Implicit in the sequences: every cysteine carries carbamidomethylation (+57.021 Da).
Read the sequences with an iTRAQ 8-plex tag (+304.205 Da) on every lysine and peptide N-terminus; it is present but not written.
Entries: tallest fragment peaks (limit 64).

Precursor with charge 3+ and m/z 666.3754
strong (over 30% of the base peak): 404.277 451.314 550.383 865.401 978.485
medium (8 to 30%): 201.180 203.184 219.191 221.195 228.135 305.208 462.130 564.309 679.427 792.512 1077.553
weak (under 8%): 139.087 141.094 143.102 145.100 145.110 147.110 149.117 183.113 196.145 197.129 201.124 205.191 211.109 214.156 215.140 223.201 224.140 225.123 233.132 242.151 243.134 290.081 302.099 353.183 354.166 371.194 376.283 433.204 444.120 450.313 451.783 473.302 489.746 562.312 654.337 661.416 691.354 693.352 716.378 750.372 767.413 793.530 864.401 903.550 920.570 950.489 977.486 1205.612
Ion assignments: 214.156 [int(QL-CO)], 215.140 [int(LE-CO)], 225.123 [int(LE-H2O)], 228.135 [int(VQ)], 242.151 [int(QL)], 243.134 [int(LE)], 290.081 [int(CE)], 302.099 [int(EGD)], 353.183 [int(QLE-H2O)], 371.194 [int(QLE)], 376.283 [a(1)], 404.277 [b(1)], 451.314 [y(1)], 451.783 [y(5)-H2O^2], 462.130 [int(CEGD)], 550.383 [y(2)], 564.309 [b(2)], 661.416 [y(3)-H2O], 679.427 [y(3)], 693.352 [b(3)], 750.372 [b(4)], 792.512 [y(4)], 865.401 [b(5)], 903.550 [y(5)-NH3], 920.570 [y(5)], 950.489 [a(6)], 978.485 [b(6)], 1077.553 [b(7)], 1205.612 [b(8)]
Peptide call: VCEGDIVQLEVK
Reliability: secure, 99%
PTMs: only the fixed ones
Molecular formula: C73[13C]14H149N21[15N]2O27S
Calculated mass: 1996.1124 Da
Error: -4.0 ppm
Intensity explained: 72%
Cleavages seen: 11 of 11
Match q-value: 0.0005
Precursor neutral mass: 1996.104 Da
Residues the ladder does not order: none

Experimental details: Organism(s): Sus scrofa domesticus. Sample details: run type: fraction series; strain: Duroc x Landrace x Large White crossbred; material: longissimus dorsi skeletal muscle; multiplexed diets: control (1.31% lysine), lysine deficiency (0.83% lysine), lysine rescue, pooled reference; fraction: 10. Proteolysis: trypsin. These are HCD spectra acquired on Orbitrap Fusion.